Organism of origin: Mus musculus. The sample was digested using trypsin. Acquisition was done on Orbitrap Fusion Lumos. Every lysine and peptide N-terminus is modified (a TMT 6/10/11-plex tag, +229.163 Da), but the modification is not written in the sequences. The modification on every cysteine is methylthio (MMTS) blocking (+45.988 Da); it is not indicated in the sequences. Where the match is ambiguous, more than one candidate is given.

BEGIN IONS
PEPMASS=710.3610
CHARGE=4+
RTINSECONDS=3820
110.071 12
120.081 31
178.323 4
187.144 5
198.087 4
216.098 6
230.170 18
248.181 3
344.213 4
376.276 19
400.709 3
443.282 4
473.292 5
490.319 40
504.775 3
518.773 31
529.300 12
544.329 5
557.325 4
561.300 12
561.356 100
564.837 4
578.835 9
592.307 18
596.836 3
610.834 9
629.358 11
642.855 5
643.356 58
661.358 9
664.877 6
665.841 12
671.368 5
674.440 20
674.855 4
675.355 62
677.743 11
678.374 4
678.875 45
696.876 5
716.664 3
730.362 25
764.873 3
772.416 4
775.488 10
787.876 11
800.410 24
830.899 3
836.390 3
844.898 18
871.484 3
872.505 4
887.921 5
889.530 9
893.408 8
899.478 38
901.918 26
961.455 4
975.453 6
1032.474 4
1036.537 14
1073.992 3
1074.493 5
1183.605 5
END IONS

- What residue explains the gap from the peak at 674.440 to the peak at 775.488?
  Delta = 101.048; match: threonine (T) (residue mass 101.048).

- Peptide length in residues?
  Its length is 20 residues.

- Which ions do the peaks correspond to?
  y1 376.276, y2 490.319, y3 561.356, y4 674.440, y5 775.488, y6 889.530, b1 344.213, b2 443.282, b3 557.325, b4 671.368, b5 800.410, b6 899.478, b7 1036.537, b7++ 518.773, b8 1183.605, b8++ 592.307, b9++ 665.841, b10++ 730.362, b11++ 787.876, b12++ 844.898, b13++ 901.918, b14++ 975.453, b15++ 1032.474, y2-NH3 473.292, y3-NH3 544.329, y6-NH3 872.505, b12-NH3++ 836.390, b13-NH3++ 893.408, b16-H2O++ 1073.992, b16-NH3++ 1074.493, a5 772.416, a6 871.484, internal NT-H2O 198.087, internal NT 216.098, H immonium 110.071, F immonium 120.081, whole tag 230.170

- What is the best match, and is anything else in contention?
  NVNNEVHFFEN(+0.98)NNFNTIANK
Assignment confidence: 85%
Alternative assignments: NVNNEVHFFENN(+0.98)NFNTIANK [15%]
These differ only in where the modification sits.

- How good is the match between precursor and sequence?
  Expected m/z 710.3607; deviation +0.4 ppm.

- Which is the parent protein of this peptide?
  Eukaryotic translation initiation factor 2A (Eif2a, Q8BJW6), residues 145 to 164.

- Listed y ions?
  y1, y2, y3, y4, y5 and y6.